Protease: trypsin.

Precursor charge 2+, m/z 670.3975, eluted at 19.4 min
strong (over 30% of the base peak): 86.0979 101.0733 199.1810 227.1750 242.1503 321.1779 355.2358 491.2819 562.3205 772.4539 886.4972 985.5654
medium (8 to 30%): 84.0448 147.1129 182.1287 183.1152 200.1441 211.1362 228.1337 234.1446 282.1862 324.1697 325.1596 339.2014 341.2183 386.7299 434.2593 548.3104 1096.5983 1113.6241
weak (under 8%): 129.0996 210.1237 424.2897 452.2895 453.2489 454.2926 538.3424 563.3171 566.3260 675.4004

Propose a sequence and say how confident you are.
LLQVNPIAGISSK (prob. 0.99)

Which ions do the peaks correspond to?
772.4539 = y8, 86.0979 = L/I immonium, 101.0733 = Q immonium, 199.1810 = a2, 355.2358 = b3, 886.4972 = y9, 562.3205 = y6, 985.5654 = y10, 227.1750 = b2, 321.1779 = y3, 491.2819 = y5, 242.1503 = internal-LQ, 84.0448 = Q-NH3 immonium, 548.3104 = y11-H2O^2, 228.1337 = internal-QV, 1113.6241 = y11, 339.2014 = internal-PIAG, 147.1129 = y1, 1096.5983 = y11-NH3, 341.2183 = internal-LQV, 434.2593 = y4, 234.1446 = y2, 386.7299 = y8^2, 452.2895 = internal-PIAGI, 563.3171 = y6+i, 675.4004 = y7, 129.0996 = y1-H2O